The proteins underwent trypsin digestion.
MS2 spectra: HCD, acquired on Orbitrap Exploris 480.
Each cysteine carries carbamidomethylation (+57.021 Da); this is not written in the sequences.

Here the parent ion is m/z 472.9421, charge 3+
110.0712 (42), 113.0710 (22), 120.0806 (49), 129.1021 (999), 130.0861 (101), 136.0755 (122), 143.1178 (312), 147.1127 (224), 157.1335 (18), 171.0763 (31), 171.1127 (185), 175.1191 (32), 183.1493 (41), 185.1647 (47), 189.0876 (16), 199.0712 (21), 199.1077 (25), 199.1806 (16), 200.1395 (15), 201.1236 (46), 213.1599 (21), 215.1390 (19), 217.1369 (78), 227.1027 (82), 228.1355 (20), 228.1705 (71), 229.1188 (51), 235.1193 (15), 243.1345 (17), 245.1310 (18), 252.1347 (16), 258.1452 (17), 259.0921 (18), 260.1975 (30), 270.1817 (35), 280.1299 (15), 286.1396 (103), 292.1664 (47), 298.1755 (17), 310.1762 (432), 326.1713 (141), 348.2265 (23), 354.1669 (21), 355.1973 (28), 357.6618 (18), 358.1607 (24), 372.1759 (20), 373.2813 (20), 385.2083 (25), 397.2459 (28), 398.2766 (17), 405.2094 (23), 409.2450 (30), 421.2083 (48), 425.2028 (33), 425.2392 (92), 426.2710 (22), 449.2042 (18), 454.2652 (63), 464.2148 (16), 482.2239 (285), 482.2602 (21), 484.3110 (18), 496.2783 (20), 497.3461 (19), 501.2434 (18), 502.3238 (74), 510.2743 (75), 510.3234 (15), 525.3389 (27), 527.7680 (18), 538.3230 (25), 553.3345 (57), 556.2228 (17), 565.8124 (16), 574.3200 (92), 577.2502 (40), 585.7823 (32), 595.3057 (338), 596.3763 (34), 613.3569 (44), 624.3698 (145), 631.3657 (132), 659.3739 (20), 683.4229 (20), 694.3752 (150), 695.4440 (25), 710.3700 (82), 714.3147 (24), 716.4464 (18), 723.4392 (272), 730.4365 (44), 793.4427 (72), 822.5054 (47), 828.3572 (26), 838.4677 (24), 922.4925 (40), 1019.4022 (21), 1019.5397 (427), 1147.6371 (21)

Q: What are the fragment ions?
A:
y1 +K: 147.1127
y2 +Y: 310.1762
y3 +D: 425.2028
y4 +G: 482.2239
y5 +L: 595.3057
y6 +V: 694.3752
y7 +V: 793.4427
y8 +E: 922.4925
y9 +P: 1019.5397
y9++: 510.2743
y10 +K: 1147.6371
y10++: 574.3200
y12++ +AV: 659.3739
b2 +VA: 171.1127
b3 +V: 270.1817
b4 +K: 398.2766
b6 +PE: 624.3698
b7 +V: 723.4392
b8 +V: 822.5054
y1-H2O: 129.1021
y1-NH3: 130.0861
y2-H2O: 292.1664
y4-H2O: 464.2148
y10-NH3++: 565.8124
a2: 143.1178
a6: 596.3763
a7: 695.4440
internal VL-CO: 185.1647
internal PE-CO: 199.1077
internal EV-CO: 201.1236
internal VL: 213.1599
internal PE: 227.1027
internal VK: 228.1705
internal EV: 229.1188
internal LGD: 286.1396
internal PEV: 326.1713
internal KPE: 355.1973
internal VLGD: 385.2083
internal PEVV: 425.2392
internal LGDY: 449.2042
internal VKPE: 454.2652
internal PEVVL: 538.3230
imm Y: 136.0755

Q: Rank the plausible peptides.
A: {"VAVKPEVVLGDYK": "secure, 99%"}

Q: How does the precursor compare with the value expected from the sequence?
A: The m/z calculates to 472.9414, so the error is +1.4 ppm.